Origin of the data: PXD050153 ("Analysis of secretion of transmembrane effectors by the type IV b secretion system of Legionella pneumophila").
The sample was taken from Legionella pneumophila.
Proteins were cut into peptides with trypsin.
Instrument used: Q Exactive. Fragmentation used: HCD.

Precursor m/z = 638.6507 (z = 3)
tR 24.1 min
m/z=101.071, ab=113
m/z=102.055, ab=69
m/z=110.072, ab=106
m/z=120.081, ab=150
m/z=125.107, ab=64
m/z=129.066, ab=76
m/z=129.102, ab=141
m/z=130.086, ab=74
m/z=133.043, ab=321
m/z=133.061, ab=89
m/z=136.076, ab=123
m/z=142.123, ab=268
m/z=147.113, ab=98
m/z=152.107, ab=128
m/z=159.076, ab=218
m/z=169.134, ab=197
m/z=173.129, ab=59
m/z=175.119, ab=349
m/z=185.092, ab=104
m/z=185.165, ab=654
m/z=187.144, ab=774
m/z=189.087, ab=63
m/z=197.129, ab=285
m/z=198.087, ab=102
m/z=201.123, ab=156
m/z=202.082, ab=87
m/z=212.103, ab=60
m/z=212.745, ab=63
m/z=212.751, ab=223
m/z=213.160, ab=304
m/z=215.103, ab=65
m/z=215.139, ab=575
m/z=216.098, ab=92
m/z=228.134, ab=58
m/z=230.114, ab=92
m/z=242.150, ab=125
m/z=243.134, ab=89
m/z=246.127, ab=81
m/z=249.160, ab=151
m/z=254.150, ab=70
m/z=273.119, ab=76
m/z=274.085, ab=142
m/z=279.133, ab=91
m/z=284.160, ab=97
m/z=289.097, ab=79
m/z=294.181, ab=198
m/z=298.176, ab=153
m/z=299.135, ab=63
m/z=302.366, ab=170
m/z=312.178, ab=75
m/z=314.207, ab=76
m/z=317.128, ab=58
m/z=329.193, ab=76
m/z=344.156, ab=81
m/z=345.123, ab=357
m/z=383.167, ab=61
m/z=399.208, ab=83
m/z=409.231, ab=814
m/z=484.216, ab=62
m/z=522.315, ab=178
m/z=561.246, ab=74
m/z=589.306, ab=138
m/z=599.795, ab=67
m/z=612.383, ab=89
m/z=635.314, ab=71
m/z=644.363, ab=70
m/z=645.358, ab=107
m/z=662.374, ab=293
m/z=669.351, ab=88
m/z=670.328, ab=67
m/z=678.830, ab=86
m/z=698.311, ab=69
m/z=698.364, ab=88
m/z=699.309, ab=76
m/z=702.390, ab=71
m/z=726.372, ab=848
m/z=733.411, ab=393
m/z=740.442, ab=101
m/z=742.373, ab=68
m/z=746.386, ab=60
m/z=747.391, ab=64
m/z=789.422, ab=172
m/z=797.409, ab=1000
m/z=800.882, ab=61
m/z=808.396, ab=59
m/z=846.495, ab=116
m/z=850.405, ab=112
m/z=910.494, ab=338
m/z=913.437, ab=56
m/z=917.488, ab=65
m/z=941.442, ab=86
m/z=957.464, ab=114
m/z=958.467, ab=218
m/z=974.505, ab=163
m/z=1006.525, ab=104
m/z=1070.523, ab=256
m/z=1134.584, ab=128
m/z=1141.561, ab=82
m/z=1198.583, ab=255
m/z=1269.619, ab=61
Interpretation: LTTGANSAGAC(+57.02)IAGM(+15.99)LPHR
Confidence in the match: high
Calculated monoisotopic mass: 1912.9248 Da; Mass error: +2.9 ppm; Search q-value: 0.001; Precursor neutral mass: 1912.930 Da; Residues whose order the peaks leave open: L1-T2, T3-N6
Marked peaks:
- y1, 175.12
- y2, 312.18
- y3, 409.23
- y4, 522.32
- y5, 669.35
- y6, 726.37
- y7, 797.41
- y7++, 399.21
- y8, 910.49
- y9, 1070.52
- y10, 1141.56
- y11, 1198.58
- y11++, 599.80
- y12, 1269.62
- y12++, 635.31
- y13++, 678.83
- y17++, 850.41
- b2, 215.14
- y6-CH4SO, 662.37
- y7-CH4SO, 733.41
- y8-CH4SO, 846.50
- y9-CH4SO, 1006.53
- y11-CH4SO, 1134.58
- b2-H2O, 197.13
- b3-H2O, 298.18
- a2, 187.14
- precursor++, 957.46
- internal GA-CO, 101.07
- internal GA, 129.07
- internal TG, 159.08
- internal SAG-H2O, 198.09
- internal NS, 202.08
- internal TGA-H2O, 212.10
- internal SAG, 216.10
- internal TGA, 230.11
- internal IAG, 242.15
- internal ANS, 273.12
- internal GAC(+57.02), 289.10
- internal TGAN, 344.16
- imm. H, 110.07
- imm. C(cam), 133.04
Further peaks fit a co-eluting peptide: TSLGQSIANATGR (2+, m/z 638.34): b2 189.09, y6 589.31, y7 702.39, y8 789.42, y10 974.51